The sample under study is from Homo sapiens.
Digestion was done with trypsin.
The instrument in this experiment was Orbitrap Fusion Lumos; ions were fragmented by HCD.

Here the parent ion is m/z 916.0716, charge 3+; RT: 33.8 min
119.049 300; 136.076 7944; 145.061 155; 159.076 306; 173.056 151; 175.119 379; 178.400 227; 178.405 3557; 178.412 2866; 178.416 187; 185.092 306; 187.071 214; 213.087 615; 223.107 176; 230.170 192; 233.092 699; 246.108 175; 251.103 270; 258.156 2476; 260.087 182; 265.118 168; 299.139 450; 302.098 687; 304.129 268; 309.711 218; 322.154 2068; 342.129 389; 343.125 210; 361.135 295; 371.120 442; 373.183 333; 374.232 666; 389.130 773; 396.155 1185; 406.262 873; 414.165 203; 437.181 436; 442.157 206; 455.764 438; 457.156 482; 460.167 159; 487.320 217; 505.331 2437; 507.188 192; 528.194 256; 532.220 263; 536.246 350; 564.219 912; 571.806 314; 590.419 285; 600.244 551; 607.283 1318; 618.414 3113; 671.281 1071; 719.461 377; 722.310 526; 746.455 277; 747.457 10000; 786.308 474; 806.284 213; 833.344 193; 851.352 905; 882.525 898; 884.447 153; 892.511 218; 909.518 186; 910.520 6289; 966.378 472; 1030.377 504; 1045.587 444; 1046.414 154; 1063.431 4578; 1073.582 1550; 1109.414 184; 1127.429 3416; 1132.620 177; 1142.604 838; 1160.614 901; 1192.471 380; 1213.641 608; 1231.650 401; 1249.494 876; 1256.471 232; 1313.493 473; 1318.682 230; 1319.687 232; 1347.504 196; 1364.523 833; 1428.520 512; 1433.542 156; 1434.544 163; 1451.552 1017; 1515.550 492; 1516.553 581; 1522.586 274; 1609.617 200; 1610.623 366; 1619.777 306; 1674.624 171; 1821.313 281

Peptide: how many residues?
The peptide has 21 residues.

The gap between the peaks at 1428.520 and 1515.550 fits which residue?
Measured gap 87.030 versus residue mass 87.032: a match to serine (S).

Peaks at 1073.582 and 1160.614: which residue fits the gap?
Subtraction gives 87.032, which matches the residue mass of serine (S) (87.032).

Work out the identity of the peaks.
[(175.119, "y1 +R"), (322.154, "y2 +M[Oxidation]"), (437.181, "y3 +D"), (600.244, "y4 +Y"), (671.281, "y5 +A"), (786.308, "y6 +D"), (1030.377, "y8 +DE"), (1127.429, "y9 +P"), (564.219, "y9(2+)"), (1256.471, "y10 +E"), (1313.493, "y11 +G"), (1428.520, "y12 +N[Deamidated]"), (1515.550, "y13 +S"), (406.262, "b1 +[TMTpro]-T"), (505.331, "b2 +V"), (618.414, "b3 +I"), (747.457, "b4 +E"), (910.520, "b5 +Y"), (1073.582, "b6 +Y"), (1160.614, "b7 +S"), (1231.650, "b8 +A"), (1318.682, "b9 +S"), (1619.777, "b12 +N[Deamidated]GE"), (258.156, "y2-CH4SO"), (373.183, "y3-CH4SO"), (536.246, "y4-CH4SO"), (607.283, "y5-CH4SO"), (722.310, "y6-CH4SO"), (851.352, "y7-CH4SO"), (966.378, "y8-CH4SO"), (1063.431, "y9-CH4SO"), (1109.414, "y9-H2O"), (532.220, "y9-CH4SO(2+)"), (1192.471, "y10-CH4SO"), (1249.494, "y11-CH4SO"), (1364.523, "y12-CH4SO"), (1451.552, "y13-CH4SO"), (1522.586, "y14-CH4SO"), (1609.617, "y15-CH4SO"), (487.320, "b2-H2O"), (892.511, "b5-H2O"), (1142.604, "b7-H2O"), (1213.641, "b8-H2O"), (590.419, "a3"), (719.461, "a4"), (882.525, "a5"), (1045.587, "a6"), (1132.620, "a7"), (145.061, "int N[Deamidated]G-CO"), (159.076, "int SA"), (173.056, "int N[Deamidated]G"), (185.092, "int PD-CO"), (187.071, "int GE"), (213.087, "int PD"), (223.107, "int YS-CO"), (233.092, "int YS-H2O"), (246.108, "int SAS"), (251.103, "int YS"), (260.087, "int SN[Deamidated]G"), (302.098, "int N[Deamidated]GE"), (342.129, "int EPD"), (361.135, "int SASN[Deamidated]"), (389.130, "int SN[Deamidated]GE"), (396.155, "int YYS-H2O"), (414.165, "int YYS"), (457.156, "int PDED"), (528.194, "int PDEDA"), (136.076, "immonium Y"), (1319.687, "b9 isotope"), (1516.553, "y13 isotope"), (1610.623, "y15-CH4SO isotope")]

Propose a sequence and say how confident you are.
[TMTpro]-TVIEYYSASN[Deamidated]GEPDEDAYDM[Oxidation]R - 99%

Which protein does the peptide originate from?
N-alpha-acetyltransferase 20 (NAA20, P61599), residues 133 to 153.

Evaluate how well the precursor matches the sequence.
Using the theoretical m/z of 916.0714, one obtains an error of +0.2 ppm.